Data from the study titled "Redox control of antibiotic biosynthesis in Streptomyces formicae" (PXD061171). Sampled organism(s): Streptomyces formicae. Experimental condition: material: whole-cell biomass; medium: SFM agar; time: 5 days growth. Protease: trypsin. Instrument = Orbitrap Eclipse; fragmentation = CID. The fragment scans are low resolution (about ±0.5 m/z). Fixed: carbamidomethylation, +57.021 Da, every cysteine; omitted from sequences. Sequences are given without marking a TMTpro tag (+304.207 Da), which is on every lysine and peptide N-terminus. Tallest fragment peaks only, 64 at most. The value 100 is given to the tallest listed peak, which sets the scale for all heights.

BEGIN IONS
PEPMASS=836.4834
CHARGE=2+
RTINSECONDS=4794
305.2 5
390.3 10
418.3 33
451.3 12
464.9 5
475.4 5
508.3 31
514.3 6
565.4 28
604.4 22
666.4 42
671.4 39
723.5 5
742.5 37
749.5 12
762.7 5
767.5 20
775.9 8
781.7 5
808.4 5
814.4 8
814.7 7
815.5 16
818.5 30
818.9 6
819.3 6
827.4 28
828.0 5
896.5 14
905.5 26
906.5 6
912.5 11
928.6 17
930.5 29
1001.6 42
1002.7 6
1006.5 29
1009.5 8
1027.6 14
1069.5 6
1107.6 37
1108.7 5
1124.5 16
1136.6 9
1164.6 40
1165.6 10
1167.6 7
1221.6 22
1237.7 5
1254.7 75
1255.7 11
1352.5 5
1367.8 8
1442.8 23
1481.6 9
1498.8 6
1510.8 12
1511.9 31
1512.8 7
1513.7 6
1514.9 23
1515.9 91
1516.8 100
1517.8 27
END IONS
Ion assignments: a1 = 390.3; b1 = 418.3; y1 = 451.3; y2 = 508.3; b2 = 565.4; b3 = 666.4; y3 = 671.4; y4 = 742.5; b4-H2O = 749.5; b4 = 767.5; precursor-H2O^2 = 827.4; y5 = 905.5; y5 13C = 906.5; b5-H2O = 912.5; b5 = 930.5; b6 = 1001.6; b6 13C = 1002.7; y6 = 1006.5; y7 = 1107.6; y7 13C = 1108.7; a7 = 1136.6; b7 = 1164.6; b7 13C = 1165.6; b8 = 1221.6; y8-NH3 = 1237.7; y8 = 1254.7; y8 13C = 1255.7
Best candidate: LFTTYAYGK (prob. 99%)
Chemical formula: C68[13C]14H124N12[15N]4O20 | Precursor mass error: -0.4 ppm | Share of listed intensity explained: 53% | Backbone bonds with an ion: 8 of 8 | Stretches of unproven order: none